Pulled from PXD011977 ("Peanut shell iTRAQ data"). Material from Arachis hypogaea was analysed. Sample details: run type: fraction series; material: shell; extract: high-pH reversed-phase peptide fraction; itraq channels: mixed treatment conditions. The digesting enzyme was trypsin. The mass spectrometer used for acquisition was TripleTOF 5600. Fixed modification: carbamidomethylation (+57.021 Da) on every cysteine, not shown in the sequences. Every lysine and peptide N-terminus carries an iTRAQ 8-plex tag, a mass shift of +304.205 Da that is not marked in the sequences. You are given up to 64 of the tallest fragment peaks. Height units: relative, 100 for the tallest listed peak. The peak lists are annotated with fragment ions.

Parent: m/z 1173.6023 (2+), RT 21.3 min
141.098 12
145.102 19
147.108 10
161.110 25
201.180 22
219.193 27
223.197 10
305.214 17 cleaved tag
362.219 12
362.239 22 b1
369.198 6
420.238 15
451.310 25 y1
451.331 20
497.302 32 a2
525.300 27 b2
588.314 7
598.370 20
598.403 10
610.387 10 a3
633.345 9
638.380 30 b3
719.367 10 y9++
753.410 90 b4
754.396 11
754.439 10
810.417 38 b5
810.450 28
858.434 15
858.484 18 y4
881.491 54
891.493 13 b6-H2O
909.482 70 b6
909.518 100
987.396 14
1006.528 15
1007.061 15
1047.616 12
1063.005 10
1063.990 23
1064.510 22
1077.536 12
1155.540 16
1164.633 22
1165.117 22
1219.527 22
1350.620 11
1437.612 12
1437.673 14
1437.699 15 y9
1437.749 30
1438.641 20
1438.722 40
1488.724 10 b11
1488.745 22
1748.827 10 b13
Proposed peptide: GYIDGVPHETDMEFK, secure
Molecular formula: C91[13C]14H160N24[15N]2O32S | Theoretical neutral mass: 2345.1823 Da | Precursor mass error: +3.3 ppm | Intensity explained: 35% | Bond coverage: 9 of 14 | From protein: Enoyl reductase (ER) domain-containing protein (Ahy_A04g017086, A0A445D9V6) | Protein positions: 17-31 | Taxon: Arachis hypogaea | Precursor neutral mass: 2345.190 Da